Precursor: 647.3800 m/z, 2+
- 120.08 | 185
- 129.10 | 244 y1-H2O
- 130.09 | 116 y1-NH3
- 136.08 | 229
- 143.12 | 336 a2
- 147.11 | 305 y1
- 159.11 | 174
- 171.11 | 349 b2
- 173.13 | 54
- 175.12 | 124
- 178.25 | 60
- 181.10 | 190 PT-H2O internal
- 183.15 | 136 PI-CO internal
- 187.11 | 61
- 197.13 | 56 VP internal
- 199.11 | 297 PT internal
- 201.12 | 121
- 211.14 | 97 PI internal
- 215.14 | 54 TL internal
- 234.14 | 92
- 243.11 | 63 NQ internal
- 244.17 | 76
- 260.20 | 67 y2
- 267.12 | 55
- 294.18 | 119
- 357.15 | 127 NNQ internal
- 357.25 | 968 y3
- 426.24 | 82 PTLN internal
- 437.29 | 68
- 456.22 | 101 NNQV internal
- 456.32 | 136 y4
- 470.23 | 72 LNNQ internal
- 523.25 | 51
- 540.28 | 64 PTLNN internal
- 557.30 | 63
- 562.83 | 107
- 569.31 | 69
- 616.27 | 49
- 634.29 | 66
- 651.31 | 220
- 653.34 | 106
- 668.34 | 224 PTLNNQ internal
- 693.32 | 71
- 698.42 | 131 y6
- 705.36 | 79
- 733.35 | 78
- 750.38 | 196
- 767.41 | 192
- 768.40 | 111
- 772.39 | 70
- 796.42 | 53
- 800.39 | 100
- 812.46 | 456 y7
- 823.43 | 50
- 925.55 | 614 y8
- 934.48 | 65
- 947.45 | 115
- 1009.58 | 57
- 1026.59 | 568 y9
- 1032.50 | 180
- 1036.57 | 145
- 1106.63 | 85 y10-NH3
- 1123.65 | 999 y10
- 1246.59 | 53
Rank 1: AVPTLNNQVPIK, 99%
Chemical formula: C58H100N16O17
Calculated monoisotopic mass: 1292.7452 Da
Precursor error: +0.2 ppm
Bond coverage: 9 of 11
Precursor neutral mass: 1292.745 Da

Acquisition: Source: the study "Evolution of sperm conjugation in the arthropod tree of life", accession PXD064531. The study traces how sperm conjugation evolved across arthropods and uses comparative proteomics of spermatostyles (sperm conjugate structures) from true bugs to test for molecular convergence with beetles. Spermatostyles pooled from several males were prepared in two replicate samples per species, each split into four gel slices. Sample details: organism: Cuerna striata; material: spermatostyles (pooled from several males); extract: SDS-PAGE gel slice, in-gel tryptic digest; fraction: gel slice 2. Proteolysis was carried out with trypsin. The mass spectrometer used for acquisition was Orbitrap Fusion Lumos.